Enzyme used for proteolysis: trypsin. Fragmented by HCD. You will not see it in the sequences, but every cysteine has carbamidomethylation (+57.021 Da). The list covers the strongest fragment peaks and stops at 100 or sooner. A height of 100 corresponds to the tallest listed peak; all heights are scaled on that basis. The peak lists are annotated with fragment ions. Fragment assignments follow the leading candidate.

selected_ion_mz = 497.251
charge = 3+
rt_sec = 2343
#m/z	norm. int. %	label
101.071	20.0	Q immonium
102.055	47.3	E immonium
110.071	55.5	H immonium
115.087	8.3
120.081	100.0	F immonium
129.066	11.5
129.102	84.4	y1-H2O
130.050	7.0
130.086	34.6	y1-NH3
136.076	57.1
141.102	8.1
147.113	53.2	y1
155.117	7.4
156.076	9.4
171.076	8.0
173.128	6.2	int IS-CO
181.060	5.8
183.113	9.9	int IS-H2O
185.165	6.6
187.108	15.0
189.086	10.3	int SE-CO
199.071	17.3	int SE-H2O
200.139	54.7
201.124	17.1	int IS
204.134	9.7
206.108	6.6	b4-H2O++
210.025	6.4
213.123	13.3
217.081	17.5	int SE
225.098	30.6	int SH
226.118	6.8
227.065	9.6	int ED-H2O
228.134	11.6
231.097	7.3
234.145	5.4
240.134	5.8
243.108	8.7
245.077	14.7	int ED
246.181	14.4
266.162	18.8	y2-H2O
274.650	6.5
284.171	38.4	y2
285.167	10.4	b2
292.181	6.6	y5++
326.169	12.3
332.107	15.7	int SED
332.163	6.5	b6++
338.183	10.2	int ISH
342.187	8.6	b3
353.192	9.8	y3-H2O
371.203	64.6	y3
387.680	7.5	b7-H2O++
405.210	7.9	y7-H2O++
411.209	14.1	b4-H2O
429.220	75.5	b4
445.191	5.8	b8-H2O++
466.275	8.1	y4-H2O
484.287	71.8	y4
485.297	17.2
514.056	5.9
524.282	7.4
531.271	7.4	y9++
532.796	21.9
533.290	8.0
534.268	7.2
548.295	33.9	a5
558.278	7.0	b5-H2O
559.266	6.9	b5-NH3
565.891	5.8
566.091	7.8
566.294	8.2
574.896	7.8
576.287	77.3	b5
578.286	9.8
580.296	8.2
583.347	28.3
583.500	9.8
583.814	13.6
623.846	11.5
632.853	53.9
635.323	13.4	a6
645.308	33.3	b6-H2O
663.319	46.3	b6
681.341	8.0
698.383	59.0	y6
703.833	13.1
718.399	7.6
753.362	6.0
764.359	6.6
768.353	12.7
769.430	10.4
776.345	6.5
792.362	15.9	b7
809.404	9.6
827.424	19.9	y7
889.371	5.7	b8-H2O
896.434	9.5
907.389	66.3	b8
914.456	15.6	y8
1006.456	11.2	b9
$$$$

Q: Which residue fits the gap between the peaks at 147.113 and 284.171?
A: The gap amounts to 137.058; the matching residue is histidine (H) at residue mass 137.059.

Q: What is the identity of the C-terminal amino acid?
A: That is lysine (K).

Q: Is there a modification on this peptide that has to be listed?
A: No modification to report.

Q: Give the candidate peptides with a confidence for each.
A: RQGSFSEDVISHK
ID confidence: firm
Not ruled out: none close

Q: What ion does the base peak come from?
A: m/z 120.081 represents F immonium, namely the immonium ion of phenylalanine.

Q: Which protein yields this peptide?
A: Microtubule-actin cross-linking factor 1, isoforms 1/2/3/4/5 (MACF1, Q9UPN3), residues 3924 to 3936.